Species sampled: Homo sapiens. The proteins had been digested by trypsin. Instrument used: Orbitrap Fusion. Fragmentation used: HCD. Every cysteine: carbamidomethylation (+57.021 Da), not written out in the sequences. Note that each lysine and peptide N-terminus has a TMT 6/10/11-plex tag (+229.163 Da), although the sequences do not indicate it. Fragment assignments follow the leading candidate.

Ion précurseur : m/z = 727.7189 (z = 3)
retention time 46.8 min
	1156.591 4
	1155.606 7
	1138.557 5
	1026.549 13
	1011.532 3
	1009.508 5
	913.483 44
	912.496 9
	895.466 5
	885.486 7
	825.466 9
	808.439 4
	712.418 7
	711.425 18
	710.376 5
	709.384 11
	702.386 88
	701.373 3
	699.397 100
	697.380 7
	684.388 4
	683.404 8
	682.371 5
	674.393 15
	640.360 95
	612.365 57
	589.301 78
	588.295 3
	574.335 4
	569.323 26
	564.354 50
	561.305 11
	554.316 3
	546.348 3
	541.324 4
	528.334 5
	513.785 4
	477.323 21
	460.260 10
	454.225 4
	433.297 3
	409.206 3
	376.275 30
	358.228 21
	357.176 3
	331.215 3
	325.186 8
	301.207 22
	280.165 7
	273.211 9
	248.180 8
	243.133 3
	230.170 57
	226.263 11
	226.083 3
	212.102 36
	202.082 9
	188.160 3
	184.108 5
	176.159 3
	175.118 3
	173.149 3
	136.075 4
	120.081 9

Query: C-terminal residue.
The residue is lysine (K).

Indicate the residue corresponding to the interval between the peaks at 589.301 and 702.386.
It works out to 113.085, which fits leucine or isoleucine (L/I) (residue mass 113.084).

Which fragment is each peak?
Imm-F: 120.081
internal PN-CO: 184.108
internal NS: 202.082
internal PN: 212.102
tag ion: 230.170
internal EI: 243.133
internal IPN: 325.186
b1+: 331.215
internal NLE: 357.176
y1+: 376.275
internal EIPN: 454.225
b2+: 460.260
y2+: 477.323
y3-H2O+: 546.348
a3+: 561.305
y3+: 564.354
b3+: 589.301
a4+: 674.393
b4+: 702.386
y4+: 711.425
y5-NH3+: 808.439
y5+: 825.466
a6+: 885.486
b6-H2O+: 895.466
y6+: 912.496
b6+: 913.483
y7-NH3+: 1009.508
y8-NH3+: 1138.557
b8+: 1155.606

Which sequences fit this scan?
TEEIPNLENSNFSTK [0.99]